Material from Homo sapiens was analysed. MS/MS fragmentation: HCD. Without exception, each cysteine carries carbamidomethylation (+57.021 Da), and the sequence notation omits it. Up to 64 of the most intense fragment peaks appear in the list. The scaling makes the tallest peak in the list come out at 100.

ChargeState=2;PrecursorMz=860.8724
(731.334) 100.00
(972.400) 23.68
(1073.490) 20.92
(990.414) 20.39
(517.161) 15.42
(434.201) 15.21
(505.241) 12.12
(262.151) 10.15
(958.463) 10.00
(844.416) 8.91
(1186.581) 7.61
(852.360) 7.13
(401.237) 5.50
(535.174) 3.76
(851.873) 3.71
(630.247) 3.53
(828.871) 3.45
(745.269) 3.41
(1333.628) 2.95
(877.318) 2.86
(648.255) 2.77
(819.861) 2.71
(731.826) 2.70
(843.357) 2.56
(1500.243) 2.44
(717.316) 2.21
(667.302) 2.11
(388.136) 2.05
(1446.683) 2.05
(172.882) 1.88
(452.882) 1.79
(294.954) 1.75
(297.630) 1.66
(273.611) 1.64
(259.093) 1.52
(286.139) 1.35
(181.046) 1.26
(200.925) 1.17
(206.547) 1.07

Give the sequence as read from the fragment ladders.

The 2+ precursor at m/z 860.8724 corresponds to a neutral mass of 1719.730 Da.

The y ions, taken from the C-terminus, build up from water plus a proton (19.018):
y2 262.151: +243.133 = a gap consistent with D + K, or R + S
y4 434.201: +172.050 = a gap consistent with D + G
y5 505.241: +71.040 = A
y7 731.334: +226.093 = a gap consistent with E + P
y8 844.416: +113.082 = L/I
y9 958.463: +114.047 = N
y10 1073.490: +115.027 = D
y11 1186.581: +113.091 = L/I
y12 1333.628: +147.047 = M(+15.99)
Step from the last y ion to MH+: 387.11 = a stretch of undetermined residues

Stepping through the b ions from the N-terminus, beginning from a proton (1.007):
b2 259.093: +258.086 = tentatively E + E
b3 388.136: +129.043 = E
b4 535.174: +147.038 = M(+15.99)
b5 648.255: +113.081 = L/I
b7 877.318: +229.063 = a gap consistent with D + N
b8 990.414: +113.096 = L/I

These steps get as far as (258.086 Da)EM(ox)LDNL(226.093 Da)A(172.050 Da)(243.133 Da), leaving the gaps open. Read L as L or I.

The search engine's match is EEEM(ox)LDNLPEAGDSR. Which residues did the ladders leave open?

EE weighs 258.085, for the gap of 258.086.
PE weighs 226.095, for the gap of 226.093.
GD weighs 172.048, for the gap of 172.050.
SR weighs 243.133, for the gap of 243.133.
The peptide's calculated mass is 1719.726 Da.

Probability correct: 99%
Peak identities:
- 262.151: y_2
- 434.201: y_4
- 505.241: y_5
- 731.334: y_7
- 844.416: y_8
- 958.463: y_9
- 1073.490: y_10
- 1186.581: y_11
- 1333.628: y_12
- 667.302: y_12^2
- 731.826: y_13^2
- 259.093: b_2
- 388.136: b_3
- 535.174: b_4
- 648.255: b_5
- 877.318: b_7
- 990.414: b_8
- 517.161: b_4-H2O
- 630.247: b_5-H2O
- 745.269: b_6-H2O
- 972.400: b_8-H2O
- 828.871: precursor-CH4SO^2
- 851.873: precursor-H2O^2
- 852.360: precursor-NH3^2